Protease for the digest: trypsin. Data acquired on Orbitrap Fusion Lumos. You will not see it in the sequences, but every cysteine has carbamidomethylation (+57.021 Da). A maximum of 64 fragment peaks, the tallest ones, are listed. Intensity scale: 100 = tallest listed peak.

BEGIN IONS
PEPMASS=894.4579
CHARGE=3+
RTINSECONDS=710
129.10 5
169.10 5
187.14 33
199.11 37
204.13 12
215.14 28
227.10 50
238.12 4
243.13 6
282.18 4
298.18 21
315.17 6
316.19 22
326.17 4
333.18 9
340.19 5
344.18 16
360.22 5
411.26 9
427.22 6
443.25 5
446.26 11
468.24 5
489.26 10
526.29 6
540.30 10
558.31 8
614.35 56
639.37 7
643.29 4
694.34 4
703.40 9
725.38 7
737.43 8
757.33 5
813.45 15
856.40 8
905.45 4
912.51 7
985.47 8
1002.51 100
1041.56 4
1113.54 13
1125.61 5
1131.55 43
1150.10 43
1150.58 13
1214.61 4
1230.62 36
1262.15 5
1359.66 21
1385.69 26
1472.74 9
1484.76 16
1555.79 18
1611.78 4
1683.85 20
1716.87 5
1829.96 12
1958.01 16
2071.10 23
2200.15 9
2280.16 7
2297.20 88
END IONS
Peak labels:
  204.13 y2 +GK
  333.18 y3 +E
  446.26 y4 +L
  614.35 y6 +PA
  813.45 y8 +AQ
  912.51 y9 +V
  1041.56 y10 +E
  1716.87 y15
  1829.96 y16 +L
  1958.01 y17 +Q
  2071.10 y18 +L
  2200.15 y19 +E
  2297.20 y20 +P
  1262.15 y22 2+ +PE
  129.10 y1-H2O
  315.17 y3-H2O
  725.38 y7-NH3
  2280.16 y20-NH3
  238.12 b3-H2O
  1230.62 b22-H2O 2+
  282.18 int(PAL)
  340.19 int(PEL)
  468.24 int(PELQ)
  694.34 int(PEPELQ)
  737.43 int(PELQLR)
Peptide: ASPEPELQLRPYQMEVAQPALEGK, very strong
Calculated mass: 2680.3531 Da
Share of listed intensity explained: 36%
Bonds covered: 14 of 23
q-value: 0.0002
Precursor neutral mass: 2680.352 Da
Stretches of unproven order: A1-S2, P3-E4, R10-M14, A17-Q18, P19-A20, G23-K24